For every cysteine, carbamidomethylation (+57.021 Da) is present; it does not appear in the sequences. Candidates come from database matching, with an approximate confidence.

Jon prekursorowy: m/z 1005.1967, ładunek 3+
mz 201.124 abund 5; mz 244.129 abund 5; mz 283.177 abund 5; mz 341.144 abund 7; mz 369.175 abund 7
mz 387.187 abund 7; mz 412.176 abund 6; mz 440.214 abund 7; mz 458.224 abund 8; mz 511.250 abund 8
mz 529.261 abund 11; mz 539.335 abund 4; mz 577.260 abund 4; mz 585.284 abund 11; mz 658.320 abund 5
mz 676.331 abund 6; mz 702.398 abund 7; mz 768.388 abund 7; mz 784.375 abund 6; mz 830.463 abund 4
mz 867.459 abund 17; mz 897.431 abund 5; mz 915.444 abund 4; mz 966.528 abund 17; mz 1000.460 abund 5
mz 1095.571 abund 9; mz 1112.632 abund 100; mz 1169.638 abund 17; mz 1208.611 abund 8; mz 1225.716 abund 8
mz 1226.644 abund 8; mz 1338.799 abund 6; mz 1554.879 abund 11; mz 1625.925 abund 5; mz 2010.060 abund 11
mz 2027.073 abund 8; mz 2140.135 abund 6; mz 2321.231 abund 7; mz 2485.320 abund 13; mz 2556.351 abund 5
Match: ADVTAAFPTLGTDQASELIPGKEELNVVK (90%)
Modified residues: none | Theoretical neutral mass: 3012.5655 Da | Intensity explained: 71% | Order not shown by the fragments: A1-T4, P8-T9, G11-Q14, S16-E17, P20-K22, E23-K29
Assigned peaks:
1112.632 → y10
1169.638 → y22(2+)
2485.320 → y23
529.261 → b6
585.284 → PTLGTD internal
1554.879 → y14
2010.060 → y19-17
458.224 → b5
2027.073 → y19
511.250 → b6-18
1225.716 → y11
369.175 → b4-18
2321.231 → y22-17
387.187 → b4
440.214 → b5-18
1338.799 → y12
676.331 → b7
2140.135 → y20
244.129 → TAA internal
1625.925 → y15
658.320 → b7-18
201.124 → VT internal
283.177 → PGK internal
2556.351 → y24
830.463 → y7

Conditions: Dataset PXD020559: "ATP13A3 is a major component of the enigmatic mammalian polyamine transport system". The sample analysed here came from Cricetulus griseus. Sample details: strain: CHO cells; material: cells; extract: membrane fraction. The protease here was trypsin. Tandem mass spectra were obtained on Q Exactive HF. Note that fragments of known charge are reported as if singly charged.